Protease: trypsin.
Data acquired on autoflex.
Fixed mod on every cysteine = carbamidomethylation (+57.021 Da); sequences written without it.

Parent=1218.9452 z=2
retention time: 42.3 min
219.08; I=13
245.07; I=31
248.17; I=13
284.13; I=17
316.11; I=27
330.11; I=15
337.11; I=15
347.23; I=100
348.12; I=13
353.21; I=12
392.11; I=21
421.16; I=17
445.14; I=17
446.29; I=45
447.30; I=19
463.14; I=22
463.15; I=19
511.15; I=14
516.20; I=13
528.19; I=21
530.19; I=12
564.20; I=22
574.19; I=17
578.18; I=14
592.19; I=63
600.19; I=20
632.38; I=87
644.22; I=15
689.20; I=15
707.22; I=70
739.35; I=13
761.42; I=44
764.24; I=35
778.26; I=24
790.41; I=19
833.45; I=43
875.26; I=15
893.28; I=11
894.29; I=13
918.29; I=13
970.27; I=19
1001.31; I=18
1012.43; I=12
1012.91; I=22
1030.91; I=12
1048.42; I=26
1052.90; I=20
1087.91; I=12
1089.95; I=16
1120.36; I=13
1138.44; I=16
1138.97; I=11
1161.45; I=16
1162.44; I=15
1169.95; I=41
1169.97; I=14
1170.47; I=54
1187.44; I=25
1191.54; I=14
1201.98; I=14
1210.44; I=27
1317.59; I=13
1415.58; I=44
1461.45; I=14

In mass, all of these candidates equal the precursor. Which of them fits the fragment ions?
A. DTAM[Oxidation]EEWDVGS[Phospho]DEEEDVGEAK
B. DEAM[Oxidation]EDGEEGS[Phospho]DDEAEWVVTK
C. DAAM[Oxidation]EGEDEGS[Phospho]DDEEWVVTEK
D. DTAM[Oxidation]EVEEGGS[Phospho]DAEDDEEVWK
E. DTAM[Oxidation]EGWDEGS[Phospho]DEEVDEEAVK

Candidate B.

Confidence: secure
Fragment annotation: [(219.08, "int(AM[Oxidation])"), (245.07, "b2"), (316.11, "b3"), (347.23, "y3"), (348.12, "int(EAM[Oxidation])"), (392.11, "int(M[Oxidation]ED)"), (445.14, "b4-H2O"), (446.29, "y4"), (463.15, "b4"), (528.19, "b5-CH4SO"), (564.20, "a5"), (574.19, "b5-H2O"), (592.19, "b5"), (632.38, "y5"), (689.20, "b6-H2O"), (707.22, "b6"), (761.42, "y6"), (764.24, "b7"), (875.26, "b8-H2O"), (893.28, "b8"), (1052.90, "y18-NH3²⁺"), (1087.91, "y19-H2O²⁺"), (1161.45, "y20²⁺"), (1169.97, "precursor-H3PO4²⁺"), (1191.54, "y10"), (1210.44, "precursor-NH3²⁺"), (1317.59, "y12-H3PO4"), (1415.58, "y12")]